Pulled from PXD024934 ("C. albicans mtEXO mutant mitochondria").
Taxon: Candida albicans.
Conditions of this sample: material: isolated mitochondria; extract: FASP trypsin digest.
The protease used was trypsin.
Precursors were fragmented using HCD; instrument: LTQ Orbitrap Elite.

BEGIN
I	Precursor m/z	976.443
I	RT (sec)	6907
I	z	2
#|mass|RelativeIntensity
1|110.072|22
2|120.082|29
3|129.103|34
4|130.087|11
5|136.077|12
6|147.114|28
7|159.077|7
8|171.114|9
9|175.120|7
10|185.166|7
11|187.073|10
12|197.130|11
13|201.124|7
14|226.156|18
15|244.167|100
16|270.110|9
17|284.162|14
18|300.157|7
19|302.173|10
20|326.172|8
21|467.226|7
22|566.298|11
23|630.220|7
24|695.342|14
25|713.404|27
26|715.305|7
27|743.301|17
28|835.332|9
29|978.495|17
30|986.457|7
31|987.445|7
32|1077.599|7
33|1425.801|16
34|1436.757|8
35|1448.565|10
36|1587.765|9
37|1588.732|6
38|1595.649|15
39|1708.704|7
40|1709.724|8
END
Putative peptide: DATESFAMLHDDDFIPK
P(correct): 0.90
PTMs: none
Monoisotopic mass: 1950.8669 Da
From protein: Fumarate reductase (OSM2, Q5AKX2)
Location: 613-629
Protein's organism: Candida albicans
Residues whose order the peaks leave open: D1-A2, T3-L9, H10-D13
Marked peaks: 110.072 [imm. H], 120.082 [imm. F], 129.103 [y1-H2O], 130.087 [y1-NH3], 147.114 [y1], 159.077 [a2], 187.073 [b2], 226.156 [y2-H2O], 244.167 [y2], 270.110 [b3-H2O], 835.332 [b8-H2O], 986.457 [y8], 1448.565 [b13], 1595.649 [b14], 1708.704 [b15]